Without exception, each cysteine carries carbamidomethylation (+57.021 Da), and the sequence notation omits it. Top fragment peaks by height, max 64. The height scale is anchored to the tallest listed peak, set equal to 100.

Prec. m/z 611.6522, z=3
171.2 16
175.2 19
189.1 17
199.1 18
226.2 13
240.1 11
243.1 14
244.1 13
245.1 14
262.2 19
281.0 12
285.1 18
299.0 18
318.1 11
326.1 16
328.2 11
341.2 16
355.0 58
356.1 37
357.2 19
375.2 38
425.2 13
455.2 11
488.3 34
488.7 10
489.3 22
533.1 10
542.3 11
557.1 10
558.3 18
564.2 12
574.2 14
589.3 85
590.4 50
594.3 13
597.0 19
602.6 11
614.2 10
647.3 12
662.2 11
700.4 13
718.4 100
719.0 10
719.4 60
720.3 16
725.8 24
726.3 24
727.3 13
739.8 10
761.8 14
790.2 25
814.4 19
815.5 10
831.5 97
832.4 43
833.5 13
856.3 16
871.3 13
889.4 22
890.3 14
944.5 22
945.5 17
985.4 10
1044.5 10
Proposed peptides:
1. GMEQQSEVILETLLSR	99%
Precursor mass error: -0.1 ppm
Matched intensity: 43%
Backbone bonds with an ion: 12 of 15
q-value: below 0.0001
From protein: EamA domain-containing protein (Tery_0269, Q119S2)
Species: Trichodesmium erythraeum
Order not fixed by the main ion series: G1-M2, S6-E7
Peaks accounted for: 175.2 y1 | 262.2 y2 | 375.2 y3 | 488.3 y4 | 589.3 y5 | 718.4 y6 | 831.5 y7 | 944.5 y8 | 189.1 b2 | 318.1 b3 | 574.2 b5 | 790.2 b7 | 889.4 b8 | 558.3 b10^2+ | 832.4 y7 13C | 890.3 b8 13C | 945.5 y8 13C

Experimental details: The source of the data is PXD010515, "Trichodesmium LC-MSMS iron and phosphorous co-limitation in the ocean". Organism(s): Trichodesmium erythraeum IMS101. Experimental condition: strain: IMS101. The digest was prepared with trypsin. Tandem mass spectra were obtained on Orbitrap Fusion. Expect fragment mass errors of up to 0.5 m/z.